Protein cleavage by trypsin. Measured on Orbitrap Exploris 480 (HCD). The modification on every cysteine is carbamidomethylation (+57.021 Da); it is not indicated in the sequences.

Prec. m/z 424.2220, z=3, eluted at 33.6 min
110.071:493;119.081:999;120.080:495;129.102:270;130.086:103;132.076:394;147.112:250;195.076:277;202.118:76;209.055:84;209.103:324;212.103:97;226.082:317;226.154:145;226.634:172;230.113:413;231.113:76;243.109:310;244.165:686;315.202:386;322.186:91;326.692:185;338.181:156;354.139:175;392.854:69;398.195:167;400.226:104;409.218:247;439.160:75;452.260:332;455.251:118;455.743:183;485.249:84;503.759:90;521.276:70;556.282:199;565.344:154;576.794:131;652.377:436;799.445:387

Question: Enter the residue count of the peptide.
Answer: Length: 11 residues.

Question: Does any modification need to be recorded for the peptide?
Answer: No modification to report.

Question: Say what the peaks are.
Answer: 147.112 (y1 +K); 244.165 (y2 +P); 315.202 (y3 +A); 452.260 (y4 +H); 226.634 (y4^2+); 565.344 (y5 +I); 652.377 (y6 +S); 326.692 (y6^2+); 799.445 (y7 +F); 400.226 (y7^2+); 521.276 (y9^2+ +NQ); 230.113 (b2 +TQ); 129.102 (y1-H2O); 130.086 (y1-NH3); 226.154 (y2-H2O); 455.251 (y8-H2O^2+); 455.743 (y8-NH3^2+); 576.794 (y10-NH3^2+); 212.103 (b2-H2O); 202.118 (a2); 209.103 (int. HA); 243.109 (int. QN); 322.186 (int. IHA); 338.181 (int. SIH); 409.218 (int. SIHA); 485.249 (int. FSIH); 110.071 (imm(H)); 120.080 (imm(F))

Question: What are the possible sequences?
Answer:
1) TQNQFSIHAPK - 99%

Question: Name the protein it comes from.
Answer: Jacalin-type lectin domain-containing protein (HID58_043530, A0ABQ8BHS9, Brassica napus), residues 108 to 118 (other genes whose proteins hold it: 3).

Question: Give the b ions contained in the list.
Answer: b2.

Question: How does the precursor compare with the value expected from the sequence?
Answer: Theoretical m/z 424.2228; mass error -1.9 ppm.